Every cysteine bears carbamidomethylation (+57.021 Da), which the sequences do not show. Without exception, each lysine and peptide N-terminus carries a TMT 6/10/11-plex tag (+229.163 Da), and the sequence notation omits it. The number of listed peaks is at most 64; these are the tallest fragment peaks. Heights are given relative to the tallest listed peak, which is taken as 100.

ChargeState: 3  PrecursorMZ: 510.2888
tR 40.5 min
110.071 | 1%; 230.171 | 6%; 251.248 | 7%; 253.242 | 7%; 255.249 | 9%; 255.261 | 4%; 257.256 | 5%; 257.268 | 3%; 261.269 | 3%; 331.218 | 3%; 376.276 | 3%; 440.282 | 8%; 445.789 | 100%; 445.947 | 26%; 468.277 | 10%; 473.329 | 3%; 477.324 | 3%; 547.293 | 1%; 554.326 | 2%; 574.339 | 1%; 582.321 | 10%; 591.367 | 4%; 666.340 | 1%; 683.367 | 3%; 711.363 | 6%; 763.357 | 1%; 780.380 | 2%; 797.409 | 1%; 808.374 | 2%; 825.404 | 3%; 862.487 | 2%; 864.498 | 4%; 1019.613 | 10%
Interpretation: THNENLNTK [99%]
Modifications: only the fixed ones | Elemental formula: C59[13C]8H111N17[15N]2O21 | Monoisotopic mass: 1527.8411 Da | Matched intensity: 26% | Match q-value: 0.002 | Protein's organism: Cyprinodon variegatus
Peaks accounted for: 110.071: H immonium | 230.171: whole tag | 331.218: b1 | 376.276: y1 | 440.282: a2 | 468.277: b2 | 477.324: y2 | 554.326: a3 | 574.339: y3-NH3 | 582.321: b3 | 591.367: y3 | 683.367: a4 | 711.363: b4 | 797.409: a5 | 808.374: b5-NH3 | 825.404: b5

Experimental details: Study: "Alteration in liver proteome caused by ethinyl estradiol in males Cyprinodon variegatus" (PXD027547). Species sampled: Cyprinodon variegatus. Recorded for this sample: run type: fraction series; material: liver; sex: male; TMT mix: 5 ethinyl estradiol 100 ng/L pools and 5 solvent control (DMSO) pools; time: 7 days exposure. Digestion: trypsin. What were the spectra measured on? LTQ Orbitrap Elite.